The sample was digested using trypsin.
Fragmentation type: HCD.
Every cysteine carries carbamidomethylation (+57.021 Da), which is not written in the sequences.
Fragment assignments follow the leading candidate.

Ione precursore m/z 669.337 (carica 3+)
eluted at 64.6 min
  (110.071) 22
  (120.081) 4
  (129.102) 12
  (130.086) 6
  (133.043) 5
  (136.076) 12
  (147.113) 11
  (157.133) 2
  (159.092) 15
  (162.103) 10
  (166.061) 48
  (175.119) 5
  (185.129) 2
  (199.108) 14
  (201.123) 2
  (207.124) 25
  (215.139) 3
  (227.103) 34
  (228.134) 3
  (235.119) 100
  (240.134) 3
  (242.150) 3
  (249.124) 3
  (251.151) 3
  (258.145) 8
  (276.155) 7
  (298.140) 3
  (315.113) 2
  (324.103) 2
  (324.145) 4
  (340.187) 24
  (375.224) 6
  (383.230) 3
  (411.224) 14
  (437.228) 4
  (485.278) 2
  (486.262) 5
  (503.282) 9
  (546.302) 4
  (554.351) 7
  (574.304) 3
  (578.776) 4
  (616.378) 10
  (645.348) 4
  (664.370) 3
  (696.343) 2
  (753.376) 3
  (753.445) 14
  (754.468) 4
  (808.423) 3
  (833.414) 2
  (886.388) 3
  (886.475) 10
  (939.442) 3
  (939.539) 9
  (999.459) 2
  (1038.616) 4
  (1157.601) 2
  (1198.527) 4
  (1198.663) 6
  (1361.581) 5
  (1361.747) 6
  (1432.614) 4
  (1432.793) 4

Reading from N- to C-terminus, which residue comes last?
Lysine, i.e. K.

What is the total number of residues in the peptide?
Residues: 16.

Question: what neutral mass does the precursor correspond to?
The neutral mass is 2004.989 Da, from (m/z − 1.00728) × 3.

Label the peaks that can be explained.
110.071,imm. H
129.102,y1-H2O
130.086,y1-NH3
133.043,imm. C(cam)
136.076,imm. Y
147.113,y1
157.133,LA-CO internal
159.092,imm. W
185.129,LA internal
199.108,PE-CO internal
207.124,a2
227.103,PE internal
228.134,QV internal
235.119,b2
242.150,IQ internal
251.151,HI internal
258.145,y2-H2O
276.155,y2
324.103,YC internal
324.145,WH internal
340.187,PEL internal
375.224,y3
411.224,PELA internal
437.228,WHI internal
503.282,y4
546.302,a5
574.304,b5

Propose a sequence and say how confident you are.
PHPELAYCVWHIQVEK
Reliability: 99%
Alternative assignments: none found